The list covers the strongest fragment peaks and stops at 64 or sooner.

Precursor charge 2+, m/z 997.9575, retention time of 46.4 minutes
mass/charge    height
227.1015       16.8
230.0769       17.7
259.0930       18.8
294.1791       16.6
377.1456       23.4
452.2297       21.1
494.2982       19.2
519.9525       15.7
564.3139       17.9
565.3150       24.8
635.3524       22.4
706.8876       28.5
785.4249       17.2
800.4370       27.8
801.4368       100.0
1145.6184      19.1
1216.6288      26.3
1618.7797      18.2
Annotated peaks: b2 (230.0769) | y2 (294.1791) | b3 (377.1456) | y4 (494.2982) | y6 (785.4249) | y14 (1618.7797)
Proposed peptides:
#1 NDFTNSTSNTQQYSIFK (90%)
Modifications: none | Monoisotopic mass: 1993.9017 Da | Mass error: -0.7 ppm | Share of listed intensity explained: 25% | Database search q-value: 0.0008 | Species: Saccharomyces cerevisiae | Residues the ladder does not order: N1-D2, T4-Q11, Q12-Y13, S14-I15, F16-K17

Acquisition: Species sampled: Saccharomyces cerevisiae. Sample conditions: strain: BY4741; material: cells; genotype: ARD1-protein A tagged; treatment: bait Ard1p (NatA); extract: IgG affinity purification of translating ribosomes (sel-TRAP). Digestion was done with trypsin. Acquisition: HCD on Q Exactive.